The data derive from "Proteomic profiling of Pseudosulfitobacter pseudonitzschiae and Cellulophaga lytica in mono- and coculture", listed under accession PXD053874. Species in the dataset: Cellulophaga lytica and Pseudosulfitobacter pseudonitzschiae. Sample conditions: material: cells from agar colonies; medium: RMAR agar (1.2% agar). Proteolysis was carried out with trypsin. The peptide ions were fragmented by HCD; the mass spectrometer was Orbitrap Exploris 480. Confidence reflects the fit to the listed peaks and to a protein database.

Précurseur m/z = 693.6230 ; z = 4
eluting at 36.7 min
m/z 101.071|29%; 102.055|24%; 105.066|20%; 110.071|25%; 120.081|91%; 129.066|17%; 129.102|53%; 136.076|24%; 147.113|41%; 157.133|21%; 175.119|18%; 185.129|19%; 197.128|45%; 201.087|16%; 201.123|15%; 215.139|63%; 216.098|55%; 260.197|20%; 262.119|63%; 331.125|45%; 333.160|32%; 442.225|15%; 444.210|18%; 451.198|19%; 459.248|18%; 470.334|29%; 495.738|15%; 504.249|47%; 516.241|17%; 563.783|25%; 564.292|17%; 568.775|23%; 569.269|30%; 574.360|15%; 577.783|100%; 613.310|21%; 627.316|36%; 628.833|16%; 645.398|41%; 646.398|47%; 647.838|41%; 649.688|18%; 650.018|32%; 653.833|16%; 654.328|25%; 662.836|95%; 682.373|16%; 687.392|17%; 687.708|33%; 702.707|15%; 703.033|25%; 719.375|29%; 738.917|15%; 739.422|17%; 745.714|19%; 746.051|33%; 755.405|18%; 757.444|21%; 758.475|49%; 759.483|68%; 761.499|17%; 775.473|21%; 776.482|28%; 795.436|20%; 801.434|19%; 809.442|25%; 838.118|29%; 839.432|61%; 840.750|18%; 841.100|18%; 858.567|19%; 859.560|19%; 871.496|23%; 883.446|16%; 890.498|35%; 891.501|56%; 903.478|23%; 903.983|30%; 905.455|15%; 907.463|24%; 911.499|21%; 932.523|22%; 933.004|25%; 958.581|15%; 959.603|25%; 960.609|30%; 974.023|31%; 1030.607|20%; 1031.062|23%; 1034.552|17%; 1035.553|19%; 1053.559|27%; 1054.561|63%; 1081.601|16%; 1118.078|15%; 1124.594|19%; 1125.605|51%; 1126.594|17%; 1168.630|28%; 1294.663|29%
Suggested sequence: EIQNNLLSLEHSSNQLHLNDVLLK
Reliability: 60%
Observed mass: 2770.463 Da
What each peak is: y1+ = 147.113, y2+ = 260.197, y14++ = 809.442, y17++ = 974.023, y17+++ = 649.688, y1-H2O+ = 129.102, a1+ = 102.055, a2+ = 215.139, Imm-Q = 101.071, Imm-H = 110.071, y17+++ 13C = 650.018
Likely interfering peptide: TNDLAGDGTTTATVLAQSIVK [z=3] - b2+ = 216.098, b3+ = 331.125, b4+ = 444.210, y5+ = 574.360, y6+ = 645.398, y7+ = 758.475